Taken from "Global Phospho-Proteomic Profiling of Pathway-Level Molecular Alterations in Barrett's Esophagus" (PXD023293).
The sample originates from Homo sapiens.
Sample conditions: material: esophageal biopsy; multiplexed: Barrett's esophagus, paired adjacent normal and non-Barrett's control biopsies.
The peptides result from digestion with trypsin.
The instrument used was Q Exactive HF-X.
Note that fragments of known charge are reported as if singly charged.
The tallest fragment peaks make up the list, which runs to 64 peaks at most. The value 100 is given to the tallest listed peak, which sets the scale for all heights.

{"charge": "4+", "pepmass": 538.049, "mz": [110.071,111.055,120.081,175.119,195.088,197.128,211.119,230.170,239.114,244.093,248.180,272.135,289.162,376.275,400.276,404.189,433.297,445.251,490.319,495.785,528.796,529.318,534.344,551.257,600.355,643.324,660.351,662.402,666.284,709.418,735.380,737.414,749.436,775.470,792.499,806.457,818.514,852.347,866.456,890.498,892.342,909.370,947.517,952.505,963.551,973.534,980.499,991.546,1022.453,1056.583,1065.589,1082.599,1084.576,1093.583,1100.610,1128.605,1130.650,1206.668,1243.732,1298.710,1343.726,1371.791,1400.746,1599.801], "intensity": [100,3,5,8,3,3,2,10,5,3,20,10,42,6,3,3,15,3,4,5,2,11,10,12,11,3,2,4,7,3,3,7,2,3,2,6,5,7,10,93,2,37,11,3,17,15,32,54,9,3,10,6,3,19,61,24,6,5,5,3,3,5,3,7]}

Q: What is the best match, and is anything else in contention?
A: [TMT6plex]-VAEAHENIIHGSGATGK[TMT6plex] - 0.99

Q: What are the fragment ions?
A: 110.071 imm. H; 230.170 cleaved tag; 376.275 y1; 400.276 b2; 433.297 y2; 529.318 b3; 534.344 y3; 600.355 b4; 662.402 y5; 709.418 a5; 737.414 b5; 749.436 y6; 806.457 y7; 866.456 b6; 952.505 a7; 980.499 b7; 1065.589 a8; 1093.583 b8; 1206.668 b9; 1343.726 b10; 1400.746 b11

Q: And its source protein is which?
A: Quinone oxidoreductase (CRYZ, Q08257), residues 308 to 324.